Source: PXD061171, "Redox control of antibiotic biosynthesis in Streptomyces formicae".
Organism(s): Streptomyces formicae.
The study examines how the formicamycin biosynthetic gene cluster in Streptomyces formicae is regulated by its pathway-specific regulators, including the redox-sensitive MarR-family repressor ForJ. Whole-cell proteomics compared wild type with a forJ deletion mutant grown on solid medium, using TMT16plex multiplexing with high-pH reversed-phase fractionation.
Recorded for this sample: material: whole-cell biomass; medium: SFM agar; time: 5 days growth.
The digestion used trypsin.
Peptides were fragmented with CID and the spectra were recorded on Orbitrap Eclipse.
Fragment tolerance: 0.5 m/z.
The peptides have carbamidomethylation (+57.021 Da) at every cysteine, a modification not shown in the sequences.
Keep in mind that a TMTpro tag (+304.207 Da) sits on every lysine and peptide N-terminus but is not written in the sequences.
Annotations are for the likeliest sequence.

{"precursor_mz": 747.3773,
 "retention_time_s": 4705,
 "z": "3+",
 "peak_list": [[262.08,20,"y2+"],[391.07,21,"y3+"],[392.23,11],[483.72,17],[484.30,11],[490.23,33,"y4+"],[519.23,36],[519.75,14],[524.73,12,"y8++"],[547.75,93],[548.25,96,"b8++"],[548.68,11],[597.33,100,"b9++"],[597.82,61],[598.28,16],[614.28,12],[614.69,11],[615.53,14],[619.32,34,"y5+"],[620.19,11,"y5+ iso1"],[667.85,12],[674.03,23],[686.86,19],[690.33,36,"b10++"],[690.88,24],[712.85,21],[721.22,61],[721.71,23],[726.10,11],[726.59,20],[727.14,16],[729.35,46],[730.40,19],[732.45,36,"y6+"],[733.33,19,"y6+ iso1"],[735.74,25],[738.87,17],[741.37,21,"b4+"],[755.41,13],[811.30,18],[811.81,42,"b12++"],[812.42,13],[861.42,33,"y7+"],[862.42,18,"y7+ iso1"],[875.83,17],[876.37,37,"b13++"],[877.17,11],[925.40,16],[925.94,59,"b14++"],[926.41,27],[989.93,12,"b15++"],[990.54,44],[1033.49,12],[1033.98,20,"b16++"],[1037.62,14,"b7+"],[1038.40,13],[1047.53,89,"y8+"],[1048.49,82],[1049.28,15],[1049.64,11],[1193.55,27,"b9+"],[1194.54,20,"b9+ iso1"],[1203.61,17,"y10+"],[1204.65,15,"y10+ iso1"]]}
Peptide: SYADPQAGVWEIEVESR
How sure: firm
Intensity explained: 47%
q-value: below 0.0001
Protein match: Outer membrane stress sensor protease DegS (KY5_2774, A0A291Q840)
Residues: 853-869
Species: Streptomyces formicae